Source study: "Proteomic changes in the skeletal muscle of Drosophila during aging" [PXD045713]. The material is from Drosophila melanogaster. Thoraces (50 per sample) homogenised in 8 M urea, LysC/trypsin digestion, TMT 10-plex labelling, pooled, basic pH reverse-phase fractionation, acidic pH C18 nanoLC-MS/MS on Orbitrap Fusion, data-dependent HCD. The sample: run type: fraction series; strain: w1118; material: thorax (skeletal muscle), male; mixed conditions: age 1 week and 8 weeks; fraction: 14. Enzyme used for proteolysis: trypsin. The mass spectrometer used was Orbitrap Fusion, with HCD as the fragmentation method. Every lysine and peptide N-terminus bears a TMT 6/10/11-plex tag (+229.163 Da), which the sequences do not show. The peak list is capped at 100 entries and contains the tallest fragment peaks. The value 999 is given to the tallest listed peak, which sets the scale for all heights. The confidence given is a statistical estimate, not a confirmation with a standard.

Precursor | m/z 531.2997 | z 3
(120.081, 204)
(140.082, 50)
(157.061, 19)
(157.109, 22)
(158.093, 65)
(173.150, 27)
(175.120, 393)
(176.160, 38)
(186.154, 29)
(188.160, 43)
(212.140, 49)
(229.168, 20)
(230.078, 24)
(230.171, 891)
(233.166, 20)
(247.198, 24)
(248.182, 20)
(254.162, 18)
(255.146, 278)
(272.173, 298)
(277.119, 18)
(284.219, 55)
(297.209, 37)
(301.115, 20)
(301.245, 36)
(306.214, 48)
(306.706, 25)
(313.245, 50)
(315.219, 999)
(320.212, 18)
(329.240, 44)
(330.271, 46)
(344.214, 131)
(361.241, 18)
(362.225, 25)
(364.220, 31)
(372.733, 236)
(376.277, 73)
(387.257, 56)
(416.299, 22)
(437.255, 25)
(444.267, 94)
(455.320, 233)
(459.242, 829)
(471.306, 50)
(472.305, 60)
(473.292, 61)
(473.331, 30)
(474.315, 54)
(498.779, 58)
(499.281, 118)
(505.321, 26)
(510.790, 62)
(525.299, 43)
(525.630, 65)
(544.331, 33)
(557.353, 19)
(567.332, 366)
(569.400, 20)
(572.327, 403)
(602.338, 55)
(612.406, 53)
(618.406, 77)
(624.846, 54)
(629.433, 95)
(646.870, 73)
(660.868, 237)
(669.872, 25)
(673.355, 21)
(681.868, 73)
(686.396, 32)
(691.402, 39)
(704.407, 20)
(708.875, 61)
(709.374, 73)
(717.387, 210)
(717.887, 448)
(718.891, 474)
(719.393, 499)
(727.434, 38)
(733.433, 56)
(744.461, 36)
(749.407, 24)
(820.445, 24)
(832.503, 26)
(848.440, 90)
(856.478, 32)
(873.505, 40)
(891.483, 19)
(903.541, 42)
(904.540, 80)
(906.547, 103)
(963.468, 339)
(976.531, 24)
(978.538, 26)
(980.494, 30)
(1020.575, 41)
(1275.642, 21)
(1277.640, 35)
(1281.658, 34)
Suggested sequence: NDLFEDKPR
Match probability: 99%
Mass error: +0.1 ppm
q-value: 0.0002
Protein: Hsc70Cb, isoform G (Hsp110, M9MSL3)
Organism: Drosophila melanogaster
Neutral mass: 1590.877 Da
Order taken from the database: none
Ion assignments:
y1	175.12
y2	272.17
y3	629.43
y3^2+	315.22
y4	744.46
y4^2+	372.73
y5	873.51
y5^2+	437.26
y6	1020.58
y6^2+	510.79
y7^2+	567.33
y8^2+	624.85
b1	344.21
b2	459.24
b3	572.33
b4	719.39
b5	848.44
b6	963.47
b7^2+	660.87
y1-H2O	157.11
y1-NH3	158.09
y2-H2O	254.16
y2-NH3	255.15
y3-NH3	612.41
y3-NH3^2+	306.71
y4-NH3	727.43
y4-NH3^2+	364.22
y5-NH3	856.48
a3	544.33
a4	691.40
a5	820.45
p-H2O^3+	525.30
p-NH3^3+	525.63
int FE	277.12
int KP	455.32
int DK	473.29
int EDK	602.34
int FEDK	749.41
immonium F	120.08
cleaved tag	230.17